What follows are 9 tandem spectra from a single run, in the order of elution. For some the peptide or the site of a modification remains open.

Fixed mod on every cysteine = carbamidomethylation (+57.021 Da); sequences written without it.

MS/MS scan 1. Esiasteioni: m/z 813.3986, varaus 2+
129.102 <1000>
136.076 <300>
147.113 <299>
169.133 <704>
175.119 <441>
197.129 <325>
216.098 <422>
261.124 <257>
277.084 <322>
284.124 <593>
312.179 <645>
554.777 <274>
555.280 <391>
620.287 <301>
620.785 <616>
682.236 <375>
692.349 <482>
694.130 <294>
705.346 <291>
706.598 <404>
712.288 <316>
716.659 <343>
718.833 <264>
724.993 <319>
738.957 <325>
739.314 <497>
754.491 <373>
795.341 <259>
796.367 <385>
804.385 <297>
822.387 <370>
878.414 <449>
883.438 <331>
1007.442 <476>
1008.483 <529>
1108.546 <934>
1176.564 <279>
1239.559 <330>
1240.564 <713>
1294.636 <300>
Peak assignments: 175.119 y1 +R, 822.387 y8, 1008.483 y10 +SV, 1294.636 y13 +SAQ, 261.124 b2 +YP, 804.385 b8, 136.076 Imm-Y
Best candidate: YPASAQSVTN[+0.9840]TSSVGR [toss-up, 40%]

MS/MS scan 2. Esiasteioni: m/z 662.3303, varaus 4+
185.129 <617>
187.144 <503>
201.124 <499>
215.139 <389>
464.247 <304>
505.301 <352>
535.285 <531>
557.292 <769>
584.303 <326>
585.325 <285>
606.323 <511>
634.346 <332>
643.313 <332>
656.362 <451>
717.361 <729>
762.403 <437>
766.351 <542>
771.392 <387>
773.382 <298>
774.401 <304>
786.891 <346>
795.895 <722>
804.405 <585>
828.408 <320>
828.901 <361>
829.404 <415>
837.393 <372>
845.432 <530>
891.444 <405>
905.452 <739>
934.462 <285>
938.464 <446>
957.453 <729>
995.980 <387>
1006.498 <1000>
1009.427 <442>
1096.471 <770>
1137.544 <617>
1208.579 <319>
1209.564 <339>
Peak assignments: -
Best candidate: no peptide assigned

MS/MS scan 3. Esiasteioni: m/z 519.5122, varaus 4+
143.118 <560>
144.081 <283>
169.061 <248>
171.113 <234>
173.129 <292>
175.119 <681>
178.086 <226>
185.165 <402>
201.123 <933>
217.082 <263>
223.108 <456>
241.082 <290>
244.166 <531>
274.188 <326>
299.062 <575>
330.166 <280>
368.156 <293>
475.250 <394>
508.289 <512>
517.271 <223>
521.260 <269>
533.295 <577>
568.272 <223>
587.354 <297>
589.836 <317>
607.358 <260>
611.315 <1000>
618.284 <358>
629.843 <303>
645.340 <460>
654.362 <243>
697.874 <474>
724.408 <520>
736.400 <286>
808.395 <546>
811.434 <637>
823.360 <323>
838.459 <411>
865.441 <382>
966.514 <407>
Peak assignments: 244.166 y2 +PK, 611.315 y5 +TEH, 724.408 y6 +I, 811.434 y7 +S, 169.061 b2-H2O
Best candidate: EGEEVM[+15.9949]FKTPVSITEHPK as its M+1 isotope [toss-up, 60%]

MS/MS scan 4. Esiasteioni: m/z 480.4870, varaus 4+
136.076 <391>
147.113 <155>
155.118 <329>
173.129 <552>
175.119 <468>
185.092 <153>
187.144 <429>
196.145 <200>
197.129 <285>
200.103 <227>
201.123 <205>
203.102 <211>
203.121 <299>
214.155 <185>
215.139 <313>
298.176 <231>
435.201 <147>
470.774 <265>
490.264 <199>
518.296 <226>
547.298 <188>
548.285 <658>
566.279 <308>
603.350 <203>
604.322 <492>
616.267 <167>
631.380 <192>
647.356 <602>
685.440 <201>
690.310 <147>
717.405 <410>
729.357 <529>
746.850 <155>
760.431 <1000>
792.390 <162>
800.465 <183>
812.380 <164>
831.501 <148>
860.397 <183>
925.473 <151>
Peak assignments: 175.119 y1 +R, 812.380 y6, 925.473 y7 +L, 690.310 y11 2+, 746.850 y12 2+ +L, 200.103 b2 +AQ
Best candidate: AQVQLDSDHLEE[+14.0157]DIHR [long shot, 20%] / AQVQLDSDHLE[+14.0157]EDIHR [long shot, 20%]

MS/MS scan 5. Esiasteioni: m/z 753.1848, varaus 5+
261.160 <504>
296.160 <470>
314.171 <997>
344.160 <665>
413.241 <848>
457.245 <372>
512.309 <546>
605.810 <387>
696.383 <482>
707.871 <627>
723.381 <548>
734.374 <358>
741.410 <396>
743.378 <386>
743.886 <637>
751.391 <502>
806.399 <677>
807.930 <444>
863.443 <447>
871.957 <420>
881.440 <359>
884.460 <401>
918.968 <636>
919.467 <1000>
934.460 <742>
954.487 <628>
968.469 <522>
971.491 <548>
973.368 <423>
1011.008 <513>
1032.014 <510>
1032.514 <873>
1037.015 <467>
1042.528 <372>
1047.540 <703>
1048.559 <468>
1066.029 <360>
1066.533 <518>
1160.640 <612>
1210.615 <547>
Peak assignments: 707.871 y12 2+, 751.391 y13 2+ +S, 807.930 y14 2+ +L, 871.957 y15 2+ +Q, 261.160 b2 +FI, 863.443 y15-NH3 2+, 1066.029 y18-NH3 2+, 1066.533 y18-NH3 2+ iso1
Best candidate: FILGSAHDADIGSNTLQNYQLSPSDHFSLINKEK as its M+2 isotope [toss-up, 45%] / FILGSAHDADIGSNTLQN[+0.9840]YQLSPSDHFSLINKEK as its M+1 isotope [long shot, 10%]

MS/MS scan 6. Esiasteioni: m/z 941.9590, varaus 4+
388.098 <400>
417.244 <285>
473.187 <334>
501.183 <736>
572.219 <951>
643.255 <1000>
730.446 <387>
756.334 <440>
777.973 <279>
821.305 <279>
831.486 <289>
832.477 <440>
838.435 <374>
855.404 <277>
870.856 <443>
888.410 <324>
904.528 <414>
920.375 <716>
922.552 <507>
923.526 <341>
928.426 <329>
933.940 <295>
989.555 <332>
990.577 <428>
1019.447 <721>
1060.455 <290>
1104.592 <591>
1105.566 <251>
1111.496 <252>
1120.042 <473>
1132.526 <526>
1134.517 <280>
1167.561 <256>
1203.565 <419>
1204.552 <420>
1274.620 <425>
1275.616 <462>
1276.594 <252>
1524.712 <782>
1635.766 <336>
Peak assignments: 417.244 y4, 730.446 y7 +SLI, 831.486 y8 +T, 989.555 y10 +SA, 1104.592 y11 +D, 1120.042 y23 2+, 838.435 b8, 1524.712 b15, 1635.766 y16-H2O, 933.940 y19-H2O 2+, 1275.616 y27-NH3 2+
Best candidate: ASQLSTHLPTCAEGAPIGSGSSDSSM[+15.9949]LDSATSLIQAAK as its M+2 isotope [toss-up, 60%]

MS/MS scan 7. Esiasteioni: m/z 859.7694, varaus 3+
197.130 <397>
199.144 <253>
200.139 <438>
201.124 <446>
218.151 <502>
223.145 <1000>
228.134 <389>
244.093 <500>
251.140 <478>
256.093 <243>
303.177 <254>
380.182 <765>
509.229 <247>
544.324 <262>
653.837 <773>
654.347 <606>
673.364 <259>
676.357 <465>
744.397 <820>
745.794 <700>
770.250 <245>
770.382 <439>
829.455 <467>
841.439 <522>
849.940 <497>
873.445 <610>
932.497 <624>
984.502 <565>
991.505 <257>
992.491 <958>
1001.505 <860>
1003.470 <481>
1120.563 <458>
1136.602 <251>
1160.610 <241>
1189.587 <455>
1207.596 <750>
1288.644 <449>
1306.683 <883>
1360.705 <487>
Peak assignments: 303.177 y2 +QR, 544.324 y4 +QL, 673.364 y5 +E, 744.397 y6 +A, 873.445 y7 +E, 1001.505 y8 +Q, 1003.470 b10, 1288.644 b13 +ITA
Best candidate: NGESM[+15.9949]LNAGLITASSLQEAEQLQR as its M+1 isotope [very likely, 85%]
Theoretical neutral mass: 2575.2548 Da

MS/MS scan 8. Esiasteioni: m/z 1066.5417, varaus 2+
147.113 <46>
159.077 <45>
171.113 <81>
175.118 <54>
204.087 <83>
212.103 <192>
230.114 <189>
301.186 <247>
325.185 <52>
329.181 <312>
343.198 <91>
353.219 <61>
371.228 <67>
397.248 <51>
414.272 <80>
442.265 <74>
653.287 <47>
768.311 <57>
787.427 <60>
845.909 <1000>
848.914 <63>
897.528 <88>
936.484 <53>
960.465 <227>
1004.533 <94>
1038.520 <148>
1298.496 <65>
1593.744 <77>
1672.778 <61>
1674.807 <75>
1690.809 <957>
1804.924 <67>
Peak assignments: 147.113 y1 +K, 653.287 y5, 768.311 y6 +D, 1593.744 y13, 1690.809 y14 +P, 845.909 y14 2+, 159.077 b2 +AS, 230.114 b3 +A, 329.181 b4 +V, 442.265 b5 +L, 1672.778 y14-H2O, 212.103 b3-H2O, 301.186 a4, 414.272 a5, 171.113 internal-AV, 371.228 internal-SAVL
Best candidate: ASAVLPPTCIQLLDSSNW[+31.9898]K [long shot, 35%]

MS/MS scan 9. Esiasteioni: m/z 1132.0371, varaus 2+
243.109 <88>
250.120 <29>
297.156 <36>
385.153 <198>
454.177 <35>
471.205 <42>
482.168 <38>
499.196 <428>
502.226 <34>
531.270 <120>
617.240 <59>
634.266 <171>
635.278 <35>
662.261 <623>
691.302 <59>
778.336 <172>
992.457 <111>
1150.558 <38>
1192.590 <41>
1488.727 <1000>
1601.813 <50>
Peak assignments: 531.270 y4, 691.302 y5 +C, 778.336 y6 +S, 992.457 y8 +TL, 1192.590 y10 +SL, 1488.727 y13 +PAQ, 1601.813 y14 +I, 385.153 b3 +CLQ[-17.0265], 499.196 b4 +N, 662.261 b5 +Y, 482.168 b4-NH3, 471.205 a4, 634.266 a5, 297.156 internal-PAQ, 502.226 internal-LQ[-17.0265]NY
Best candidate: CLQ[-17.0265]NYIPAQSLTLSCPVCR [likely, 65%] / CLQN[-17.0265]YIPAQSLTLSCPVCR [long shot, 10%]

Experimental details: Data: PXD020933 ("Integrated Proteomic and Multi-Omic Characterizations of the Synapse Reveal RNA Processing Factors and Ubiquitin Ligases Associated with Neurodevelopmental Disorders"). Species in the dataset: Homo sapiens and Mus musculus. Recorded for this sample: strain: hiPSC-derived induced neurons; material: induced neurons; time: 3 weeks; extract: postsynaptic density fraction. The digestion used trypsin. The peptide ions were fragmented by HCD; the mass spectrometer was Q Exactive.